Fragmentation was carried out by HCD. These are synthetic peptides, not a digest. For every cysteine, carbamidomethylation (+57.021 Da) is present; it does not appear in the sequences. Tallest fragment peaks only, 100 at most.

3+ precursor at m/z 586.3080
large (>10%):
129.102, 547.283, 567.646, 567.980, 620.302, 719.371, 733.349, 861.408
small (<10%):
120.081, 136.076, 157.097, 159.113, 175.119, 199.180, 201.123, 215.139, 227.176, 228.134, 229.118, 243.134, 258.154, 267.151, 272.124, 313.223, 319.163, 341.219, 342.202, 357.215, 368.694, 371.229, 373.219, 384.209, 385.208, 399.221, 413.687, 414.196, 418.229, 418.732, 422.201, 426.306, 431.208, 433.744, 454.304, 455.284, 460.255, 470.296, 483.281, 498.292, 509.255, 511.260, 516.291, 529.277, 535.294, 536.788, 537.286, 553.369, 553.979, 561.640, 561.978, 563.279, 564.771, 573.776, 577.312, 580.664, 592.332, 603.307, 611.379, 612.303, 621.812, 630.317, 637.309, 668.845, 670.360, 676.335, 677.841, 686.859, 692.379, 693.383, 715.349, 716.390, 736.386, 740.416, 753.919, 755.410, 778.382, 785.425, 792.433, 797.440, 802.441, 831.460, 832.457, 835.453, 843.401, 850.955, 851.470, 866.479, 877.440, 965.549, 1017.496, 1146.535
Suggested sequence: GVDLLLEGVQGESSPTR
Match confidence: 0.99
Mods: none; Chemical formula: C74H125N21O28; Intensity explained: 30%; Bonds covered: 14 of 16; Order not shown by the fragments: G1-V2, P15-T16
Marked peaks: 129.102 is a2; 157.097 is b2; 175.119 is y1; 258.154 is y2-18; 272.124 is b3; 342.202 is internal DLL; 357.215 is a4; 373.219 is y3; 385.208 is b4; 399.221 is internal LEGV; 414.196 is internal EGVQ; 422.201 is y8-18^2; 431.208 is y8^2; 455.284 is internal DLLL; 460.255 is y4; 470.296 is a5; 498.292 is b5; 509.255 is y10^2; 529.277 is y5-18; 547.283 is y5; 564.771 is y11-18^2; 573.776 is y11^2; 611.379 is b6; 630.317 is y12^2; 676.335 is y6; 686.859 is y13^2; 733.349 is y7; 740.416 is b7; 797.440 is b8; 843.401 is y8-18; 861.408 is y8; 1017.496 is y10; 1146.535 is y11